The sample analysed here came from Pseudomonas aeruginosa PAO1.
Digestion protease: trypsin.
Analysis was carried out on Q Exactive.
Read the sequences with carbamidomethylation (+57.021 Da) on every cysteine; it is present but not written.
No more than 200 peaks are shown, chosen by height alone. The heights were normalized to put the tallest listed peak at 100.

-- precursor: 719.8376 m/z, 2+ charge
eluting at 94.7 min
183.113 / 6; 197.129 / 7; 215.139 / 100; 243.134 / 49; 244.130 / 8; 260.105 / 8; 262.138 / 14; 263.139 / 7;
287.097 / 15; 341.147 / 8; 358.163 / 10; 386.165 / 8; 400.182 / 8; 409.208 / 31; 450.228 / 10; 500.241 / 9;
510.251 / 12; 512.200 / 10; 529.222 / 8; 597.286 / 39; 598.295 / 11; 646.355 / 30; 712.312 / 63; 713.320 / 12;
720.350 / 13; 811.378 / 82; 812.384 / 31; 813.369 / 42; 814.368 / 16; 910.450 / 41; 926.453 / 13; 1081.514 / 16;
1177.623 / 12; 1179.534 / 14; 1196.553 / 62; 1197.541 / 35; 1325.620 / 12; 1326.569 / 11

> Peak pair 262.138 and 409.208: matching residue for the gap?
Here the gap is 147.070, a match for phenylalanine (F) with its residue mass of 147.068.

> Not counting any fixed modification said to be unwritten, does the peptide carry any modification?
None.

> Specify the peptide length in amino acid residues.
Its length is 13 residues.

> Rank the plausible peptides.
LEDGNVVDSTFDK (prob. 99%)

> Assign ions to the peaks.
a2 = 215.139; b2 = 243.134; y2-H2O = 244.130; y2 = 262.138; internal DGN = 287.097; b3 = 358.163; internal DGNV = 386.165; y3 = 409.208; y4 = 510.251; b5-NH3 = 512.200; b5 = 529.222; y5 = 597.286; y6 = 712.312; y6 M+1 = 713.320; y7 = 811.378; y7 M+1 = 812.384; y8 = 910.450; y10 = 1081.514; y11 = 1196.553